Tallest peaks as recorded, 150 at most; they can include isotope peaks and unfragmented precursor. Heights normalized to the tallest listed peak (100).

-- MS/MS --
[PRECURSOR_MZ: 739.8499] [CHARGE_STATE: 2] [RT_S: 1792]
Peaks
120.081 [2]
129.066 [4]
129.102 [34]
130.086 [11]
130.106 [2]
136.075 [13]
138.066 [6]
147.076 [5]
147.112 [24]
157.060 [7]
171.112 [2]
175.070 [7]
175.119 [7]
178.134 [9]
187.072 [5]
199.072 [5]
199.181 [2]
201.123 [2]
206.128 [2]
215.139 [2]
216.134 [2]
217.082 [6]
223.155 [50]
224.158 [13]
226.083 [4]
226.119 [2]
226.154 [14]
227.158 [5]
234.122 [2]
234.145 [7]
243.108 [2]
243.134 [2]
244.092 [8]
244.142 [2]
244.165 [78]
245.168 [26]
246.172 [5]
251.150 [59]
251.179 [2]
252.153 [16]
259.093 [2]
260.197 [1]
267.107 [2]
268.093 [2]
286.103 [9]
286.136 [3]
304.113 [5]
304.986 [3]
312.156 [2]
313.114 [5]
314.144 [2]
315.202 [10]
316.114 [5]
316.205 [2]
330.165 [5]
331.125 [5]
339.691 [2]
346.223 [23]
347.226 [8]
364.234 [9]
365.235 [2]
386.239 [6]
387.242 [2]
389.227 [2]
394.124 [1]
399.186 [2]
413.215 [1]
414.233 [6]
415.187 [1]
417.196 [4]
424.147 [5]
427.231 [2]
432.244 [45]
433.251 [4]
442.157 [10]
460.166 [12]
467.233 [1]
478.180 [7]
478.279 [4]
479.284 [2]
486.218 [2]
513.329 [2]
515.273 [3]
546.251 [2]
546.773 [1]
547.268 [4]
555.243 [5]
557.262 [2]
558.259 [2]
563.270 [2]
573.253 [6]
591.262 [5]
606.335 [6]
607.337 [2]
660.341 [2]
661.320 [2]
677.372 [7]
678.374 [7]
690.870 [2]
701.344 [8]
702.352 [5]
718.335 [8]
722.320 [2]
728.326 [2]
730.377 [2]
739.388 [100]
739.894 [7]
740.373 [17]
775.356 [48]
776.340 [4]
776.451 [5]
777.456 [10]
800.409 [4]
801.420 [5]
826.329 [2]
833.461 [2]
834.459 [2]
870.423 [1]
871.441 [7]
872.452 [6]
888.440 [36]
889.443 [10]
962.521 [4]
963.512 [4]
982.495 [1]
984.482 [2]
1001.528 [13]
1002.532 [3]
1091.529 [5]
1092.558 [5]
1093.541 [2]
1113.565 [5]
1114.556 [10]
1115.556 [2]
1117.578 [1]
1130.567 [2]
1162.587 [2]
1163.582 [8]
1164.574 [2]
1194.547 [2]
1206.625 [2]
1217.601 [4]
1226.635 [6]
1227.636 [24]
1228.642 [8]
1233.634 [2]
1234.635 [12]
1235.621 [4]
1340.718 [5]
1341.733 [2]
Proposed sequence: SSSSEILGGNDPTSK
Chance of being right: 0.99
Modified residues: none
Calculated mass: 1477.6896 Da
Share of listed intensity explained: 30%
Backbone bonds with an ion: 12 of 14
Protein's organism: Mus musculus
Assignments: 129.10 -> y1-H2O, 130.09 -> y1-NH3, 130.11 -> y1-H2O M+1, 147.08 -> a2, 147.11 -> y1, 157.06 -> b2-H2O, 175.07 -> b2, 216.13 -> y2-H2O, 234.15 -> y2, 244.09 -> b3-H2O, 286.10 -> int SSE-H2O, 304.11 -> int SSE, 312.16 -> int SEI-H2O, 330.17 -> int SEI, 331.13 -> b4-H2O, 414.23 -> y4-H2O, 417.20 -> int SSEI, 432.24 -> y4, 433.25 -> y4 M+1, 460.17 -> b5-H2O, 478.18 -> b5, 547.27 -> y5, 563.27 -> a6, 573.25 -> b6-H2O, 591.26 -> b6, 661.32 -> y6, 718.34 -> y7, 775.36 -> y8, 870.42 -> y9-H2O, 888.44 -> y9, 889.44 -> y9 M+1, 1001.53 -> y10, 1002.53 -> y10 M+1, 1130.57 -> y11, 1217.60 -> y12
Likely co-fragmented peptide: HLLNQAVGEEAAPK [z=2] - 244.17 -> y2, 251.15 -> b2, 315.20 -> y3, 364.23 -> b3, 386.24 -> y4, 478.28 -> b4, 606.34 -> b5, 677.37 -> b6, 701.34 -> y7, 800.41 -> y8, 833.46 -> b8, 1162.59 -> b11, 1226.64 -> y12

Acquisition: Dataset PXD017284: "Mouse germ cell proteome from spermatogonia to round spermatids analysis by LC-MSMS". This sample is of Mus musculus origin. Sample conditions: material: male germ cells; time: round spermatids; fraction: fraction 1. Proteolysis was carried out with trypsin. Tandem mass spectra were obtained on Q Exactive HF by means of HCD fragmentation.